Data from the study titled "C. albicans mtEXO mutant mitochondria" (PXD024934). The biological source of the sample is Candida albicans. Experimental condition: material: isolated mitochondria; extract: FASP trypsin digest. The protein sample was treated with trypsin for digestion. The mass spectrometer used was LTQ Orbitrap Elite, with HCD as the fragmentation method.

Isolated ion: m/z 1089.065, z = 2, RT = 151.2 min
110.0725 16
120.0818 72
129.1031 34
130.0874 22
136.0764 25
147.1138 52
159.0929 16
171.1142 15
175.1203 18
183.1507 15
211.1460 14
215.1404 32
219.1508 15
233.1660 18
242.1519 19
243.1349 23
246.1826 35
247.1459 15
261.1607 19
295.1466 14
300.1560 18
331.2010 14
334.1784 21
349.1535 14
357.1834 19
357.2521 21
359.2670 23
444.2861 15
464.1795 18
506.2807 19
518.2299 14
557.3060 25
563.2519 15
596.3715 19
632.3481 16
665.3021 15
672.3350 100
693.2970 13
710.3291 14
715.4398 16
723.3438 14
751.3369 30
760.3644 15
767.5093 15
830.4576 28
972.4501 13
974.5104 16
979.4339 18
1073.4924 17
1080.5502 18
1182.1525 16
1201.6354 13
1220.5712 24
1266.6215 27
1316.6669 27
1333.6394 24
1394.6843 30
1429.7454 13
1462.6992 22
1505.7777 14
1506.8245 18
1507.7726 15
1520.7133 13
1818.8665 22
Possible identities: {"RAESLN[Deamidated]GNETFIEGLADLVK": "99%"}
Formula: C94H153N25O34; Calculated monoisotopic mass: 2176.1012 Da; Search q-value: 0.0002; From protein: Ferrochelatase (HEM15, Q59U72); Location: 327-346; Species: Candida albicans; Precursor neutral mass: 2176.115 Da; Stretches of unproven order: R1-E3, S4-L5, G7-E9, L15-D17
Marked peaks: 120.0818 Imm-F, 129.1031 y(1)-H2O, 130.0874 y(1)-NH3, 147.1138 y(1), 171.1142 int. GL, 215.1404 int. IE-CO, 233.1660 int. FI-CO, 242.1519 int. GLA, 243.1349 int. IE, 246.1826 y(2), 261.1607 int. FI, 300.1560 int. IEG, 357.1834 b(3), 359.2670 y(3), 557.3060 b(5), 672.3350 b(6), 715.4398 y(7), 723.3438 b(13)-NH3^2, 760.3644 b(14)^2, 972.4501 b(9), 1073.4924 b(10), 1080.5502 precursor-NH3^2, 1220.5712 b(11), 1333.6394 b(12), 1462.6992 b(13), 1505.7777 y(14), 1818.8665 b(17)